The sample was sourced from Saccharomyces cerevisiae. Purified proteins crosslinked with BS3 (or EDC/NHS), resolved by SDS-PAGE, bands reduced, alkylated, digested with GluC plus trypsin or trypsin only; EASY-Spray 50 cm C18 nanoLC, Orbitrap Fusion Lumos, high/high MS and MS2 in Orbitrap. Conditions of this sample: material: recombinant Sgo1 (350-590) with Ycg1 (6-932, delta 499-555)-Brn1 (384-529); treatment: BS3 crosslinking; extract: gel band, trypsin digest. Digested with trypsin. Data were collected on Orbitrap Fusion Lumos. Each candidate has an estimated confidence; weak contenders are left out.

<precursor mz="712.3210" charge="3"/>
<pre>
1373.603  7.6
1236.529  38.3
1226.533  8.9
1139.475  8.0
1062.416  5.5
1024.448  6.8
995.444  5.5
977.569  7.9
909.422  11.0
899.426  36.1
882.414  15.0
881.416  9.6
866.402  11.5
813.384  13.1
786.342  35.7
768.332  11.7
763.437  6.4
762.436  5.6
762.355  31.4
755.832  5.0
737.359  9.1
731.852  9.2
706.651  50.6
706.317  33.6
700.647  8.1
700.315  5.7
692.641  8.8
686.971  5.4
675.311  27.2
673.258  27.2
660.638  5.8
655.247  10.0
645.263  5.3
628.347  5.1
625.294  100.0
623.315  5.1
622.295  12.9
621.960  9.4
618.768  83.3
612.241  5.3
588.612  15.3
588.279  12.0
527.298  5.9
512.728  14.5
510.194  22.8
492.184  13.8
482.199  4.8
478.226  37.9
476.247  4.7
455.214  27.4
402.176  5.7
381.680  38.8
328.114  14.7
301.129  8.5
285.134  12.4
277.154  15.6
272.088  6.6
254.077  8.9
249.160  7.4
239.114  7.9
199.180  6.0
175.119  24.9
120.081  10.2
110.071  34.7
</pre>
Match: [+42.0106]-NDTHYLLPDDFHFSTDR
ID confidence: 0.85
Alternatives: none in contention
Chemical formula: C95H131N25O32 | Precursor error: +0.9 ppm | Intensity explained: 89% | Cleavages seen: 13 of 16 | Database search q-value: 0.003 | Source protein: Condensin complex subunit 2 (BRN1, P38170) | Location: 492-508 | Measured neutral mass: 2133.941 Da | Residues the ladder does not order: N1-D2, S14-D16
Fragment ions:
<pre>
1373.603  7.6 "b11"
1236.529  38.3 "y10"
1226.533  8.9 "b10"
1139.475  8.0 "y9"
1062.416  5.5 "none"
1024.448  6.8 "y8"
995.444  5.5 "none"
977.569  7.9 "none"
909.422  11.0 "y7"
899.426  36.1 "b7"
882.414  15.0 "none"
881.416  9.6 "b7-H2O"
866.402  11.5 "none"
813.384  13.1 "y13^2"
786.342  35.7 "b6"
768.332  11.7 "b6-H2O"
763.437  6.4 "none"
762.436  5.6 "none"
762.355  31.4 "y6"
755.832  5.0 "b12^2"
737.359  9.1 "none"
731.852  9.2 "y12^2"
706.651  50.6 "parent-NH3^3"
706.317  33.6 "parent-H2O^3"
700.647  8.1 "none"
700.315  5.7 "none"
692.641  8.8 "none"
686.971  5.4 "none"
675.311  27.2 "y11^2"
673.258  27.2 "b5"
660.638  5.8 "none"
655.247  10.0 "b5-H2O"
645.263  5.3 "a5"
628.347  5.1 "none"
625.294  100.0 "y5"
623.315  5.1 "none"
622.295  12.9 "y15^3 M+1"
621.960  9.4 "y15^3"
618.768  83.3 "y10^2"
612.241  5.3 "internal PDDFH"
588.612  15.3 "y14^3 M+1"
588.279  12.0 "y14^3"
527.298  5.9 "internal HYLL"
512.728  14.5 "y8^2"
510.194  22.8 "b4"
492.184  13.8 "b4-H2O"
482.199  4.8 "a4"
478.226  37.9 "y4"
476.247  4.7 "none"
455.214  27.4 "y7^2"
402.176  5.7 "internal THY"
381.680  38.8 "y6^2"
328.114  14.7 "internal PDD"
301.129  8.5 "internal HY"
285.134  12.4 "internal FH"
277.154  15.6 "internal YL"
272.088  6.6 "b2"
254.077  8.9 "b2-H2O"
249.160  7.4 "internal YL-CO"
239.114  7.9 "internal TH"
199.180  6.0 "none"
175.119  24.9 "y1"
120.081  10.2 "F immonium"
110.071  34.7 "H immonium"
</pre>